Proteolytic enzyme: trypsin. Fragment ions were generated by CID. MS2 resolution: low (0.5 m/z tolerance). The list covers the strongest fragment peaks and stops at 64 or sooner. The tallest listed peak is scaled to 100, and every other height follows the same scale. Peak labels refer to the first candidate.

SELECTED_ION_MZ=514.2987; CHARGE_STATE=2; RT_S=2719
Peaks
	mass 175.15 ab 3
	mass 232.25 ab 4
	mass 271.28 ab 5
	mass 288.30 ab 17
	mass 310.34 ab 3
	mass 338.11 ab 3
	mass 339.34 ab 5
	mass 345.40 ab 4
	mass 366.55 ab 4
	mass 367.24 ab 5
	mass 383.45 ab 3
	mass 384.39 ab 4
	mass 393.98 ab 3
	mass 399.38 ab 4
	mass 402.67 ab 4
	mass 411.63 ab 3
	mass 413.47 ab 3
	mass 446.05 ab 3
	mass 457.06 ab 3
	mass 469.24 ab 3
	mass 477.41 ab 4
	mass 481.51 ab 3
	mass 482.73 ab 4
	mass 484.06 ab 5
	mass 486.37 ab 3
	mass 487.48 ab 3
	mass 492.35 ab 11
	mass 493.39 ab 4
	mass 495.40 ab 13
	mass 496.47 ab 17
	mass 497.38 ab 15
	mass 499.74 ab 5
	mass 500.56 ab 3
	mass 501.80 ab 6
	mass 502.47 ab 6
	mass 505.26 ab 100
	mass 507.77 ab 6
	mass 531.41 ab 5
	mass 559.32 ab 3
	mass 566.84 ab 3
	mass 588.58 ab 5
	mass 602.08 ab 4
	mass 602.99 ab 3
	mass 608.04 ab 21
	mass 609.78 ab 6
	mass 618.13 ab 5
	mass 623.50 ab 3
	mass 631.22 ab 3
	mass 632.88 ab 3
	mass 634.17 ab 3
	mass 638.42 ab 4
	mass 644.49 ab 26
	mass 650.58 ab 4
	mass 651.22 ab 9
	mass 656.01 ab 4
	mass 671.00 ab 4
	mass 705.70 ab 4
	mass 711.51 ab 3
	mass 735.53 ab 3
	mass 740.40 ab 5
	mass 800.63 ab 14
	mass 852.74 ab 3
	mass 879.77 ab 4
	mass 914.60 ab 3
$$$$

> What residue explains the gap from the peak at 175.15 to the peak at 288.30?
Peak-to-peak difference 113.15; matches leucine or isoleucine (L/I), residue mass 113.08.

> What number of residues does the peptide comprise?
Length: 9 residues.

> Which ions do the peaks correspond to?
175.15 → y1 +R
288.30 → y2 +L
531.41 → y4 +QD
644.49 → y5 +L
800.63 → y7 +GV
914.60 → y8 +N
384.39 → b4
740.40 → b7 +LQD
271.28 → y2-NH3
367.24 → b4-NH3
505.26 → precursor-H2O++

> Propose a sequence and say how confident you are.
INGVLQDLR [98%]

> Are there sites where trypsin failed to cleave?
Zero.

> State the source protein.
Neurexin-4 (CGI_10021955, K1Q109), residues 969 to 977; number of other genes with the same peptide: 2.

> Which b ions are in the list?
b4 and b7.

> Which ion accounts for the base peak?
You are looking at precursor-H2O++ at m/z 505.26, which corresponds to the whole peptide after loss of water.